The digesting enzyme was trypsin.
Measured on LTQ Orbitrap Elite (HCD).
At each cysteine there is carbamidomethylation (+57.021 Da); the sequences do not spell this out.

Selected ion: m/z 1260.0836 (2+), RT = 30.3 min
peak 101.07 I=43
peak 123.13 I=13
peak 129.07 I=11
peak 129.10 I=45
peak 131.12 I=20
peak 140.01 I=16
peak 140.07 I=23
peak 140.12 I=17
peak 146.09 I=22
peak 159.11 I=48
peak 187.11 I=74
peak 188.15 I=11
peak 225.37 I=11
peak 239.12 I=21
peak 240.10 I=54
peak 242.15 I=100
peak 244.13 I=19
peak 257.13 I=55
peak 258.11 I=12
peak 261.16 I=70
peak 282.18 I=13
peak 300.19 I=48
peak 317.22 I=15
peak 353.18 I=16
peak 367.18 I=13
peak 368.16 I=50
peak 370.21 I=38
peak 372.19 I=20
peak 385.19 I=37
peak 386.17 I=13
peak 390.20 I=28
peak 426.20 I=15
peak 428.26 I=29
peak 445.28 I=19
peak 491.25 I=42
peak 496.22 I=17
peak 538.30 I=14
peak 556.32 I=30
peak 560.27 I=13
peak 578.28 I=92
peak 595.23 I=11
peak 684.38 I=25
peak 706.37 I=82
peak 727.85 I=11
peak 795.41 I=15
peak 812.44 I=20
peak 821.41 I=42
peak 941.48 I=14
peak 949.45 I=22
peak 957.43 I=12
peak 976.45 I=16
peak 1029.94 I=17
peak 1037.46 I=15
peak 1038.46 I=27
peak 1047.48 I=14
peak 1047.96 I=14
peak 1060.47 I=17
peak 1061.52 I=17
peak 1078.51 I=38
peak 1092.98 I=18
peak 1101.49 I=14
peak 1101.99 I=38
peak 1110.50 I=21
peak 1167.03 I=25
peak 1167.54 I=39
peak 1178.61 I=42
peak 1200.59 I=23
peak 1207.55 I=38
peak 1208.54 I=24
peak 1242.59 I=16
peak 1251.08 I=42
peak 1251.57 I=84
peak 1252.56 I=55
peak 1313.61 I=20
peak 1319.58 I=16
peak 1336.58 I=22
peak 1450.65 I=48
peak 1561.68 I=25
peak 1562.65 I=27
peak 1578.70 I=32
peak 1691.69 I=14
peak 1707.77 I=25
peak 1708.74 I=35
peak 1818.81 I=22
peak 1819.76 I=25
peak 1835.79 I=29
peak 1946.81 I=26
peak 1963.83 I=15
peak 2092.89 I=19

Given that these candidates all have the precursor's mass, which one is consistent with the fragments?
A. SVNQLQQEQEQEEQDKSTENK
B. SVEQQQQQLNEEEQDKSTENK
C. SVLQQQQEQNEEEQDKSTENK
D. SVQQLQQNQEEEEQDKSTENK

(C)
The number of matched b and y ions is 11 for A, 13 for B, 23 for C and 17 for D.

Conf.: very high, 99%
Interpreted peaks: imm. Q = 101.07; y1-H2O = 129.10; a2 = 159.11; b2 = 187.11; int QE-H2O = 240.10; int LQ = 242.15; y2-NH3 = 244.13; int QQ = 257.13; int QE = 258.11; y2 = 261.16; b3-H2O = 282.18; b3 = 300.19; int QQE-H2O = 368.16; int LQQ = 370.21; y3-H2O = 372.19; int QQQ = 385.19; int QQE = 386.17; y3 = 390.20; b4 = 428.26; y4 = 491.25; b5-H2O = 538.30; b5 = 556.32; y5-H2O = 560.27; y5 = 578.28; b6 = 684.38; y6 = 706.37; b7-NH3 = 795.41; b7 = 812.44; y7 = 821.41; b8 = 941.48; y8 = 949.45; y17-H2O²⁺ = 1037.46; y9-H2O = 1060.47; y9 = 1078.51; y18-H2O²⁺ = 1101.49; y18-NH3²⁺ = 1101.99; y18²⁺ = 1110.50; y19²⁺ = 1167.03; y19²⁺ M+1 = 1167.54; y10 = 1207.55; p-H2O²⁺ = 1251.08; p-NH3²⁺ = 1251.57; y11-NH3 = 1319.58; y11 = 1336.58; y12 = 1450.65; y13-NH3 = 1561.68; y13 = 1578.70; y14 = 1707.77; y15-NH3 = 1818.81; y15 = 1835.79; y16-NH3 = 1946.81; y16 = 1963.83